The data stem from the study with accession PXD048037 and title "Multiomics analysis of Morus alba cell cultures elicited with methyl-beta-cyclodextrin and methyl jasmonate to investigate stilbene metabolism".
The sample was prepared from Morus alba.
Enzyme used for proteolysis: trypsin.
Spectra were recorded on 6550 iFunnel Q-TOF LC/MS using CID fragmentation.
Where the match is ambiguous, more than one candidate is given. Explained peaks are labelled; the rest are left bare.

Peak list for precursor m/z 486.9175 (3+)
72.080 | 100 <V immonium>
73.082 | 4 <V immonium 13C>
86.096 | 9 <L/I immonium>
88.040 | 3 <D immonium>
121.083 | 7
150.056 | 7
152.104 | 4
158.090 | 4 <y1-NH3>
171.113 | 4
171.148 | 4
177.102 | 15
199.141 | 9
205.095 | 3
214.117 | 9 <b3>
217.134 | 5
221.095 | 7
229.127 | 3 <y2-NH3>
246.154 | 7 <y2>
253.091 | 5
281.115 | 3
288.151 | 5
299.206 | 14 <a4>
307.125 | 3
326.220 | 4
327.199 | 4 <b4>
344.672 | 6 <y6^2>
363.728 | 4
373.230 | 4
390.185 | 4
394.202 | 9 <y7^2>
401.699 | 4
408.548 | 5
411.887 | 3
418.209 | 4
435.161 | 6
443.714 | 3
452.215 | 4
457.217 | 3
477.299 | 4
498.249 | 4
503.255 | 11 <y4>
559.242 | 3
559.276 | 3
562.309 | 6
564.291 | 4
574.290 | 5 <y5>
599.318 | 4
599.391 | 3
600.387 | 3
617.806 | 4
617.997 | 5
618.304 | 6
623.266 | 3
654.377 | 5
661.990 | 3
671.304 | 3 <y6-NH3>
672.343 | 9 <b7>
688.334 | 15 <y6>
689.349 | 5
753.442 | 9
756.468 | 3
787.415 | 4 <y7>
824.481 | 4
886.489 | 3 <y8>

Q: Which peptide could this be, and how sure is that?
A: GGVIMDVVNAEQAR (high)

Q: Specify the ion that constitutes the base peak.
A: It is V immonium at m/z 72.080: the immonium ion of valine.

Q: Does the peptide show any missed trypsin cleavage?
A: No missed sites.

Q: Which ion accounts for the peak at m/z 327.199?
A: m/z 327.199 is b4: the first 4 residues (GGVI), charge 1+.

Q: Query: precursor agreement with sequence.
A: That is an error of +0.7 ppm, since the calculated m/z is 486.9172.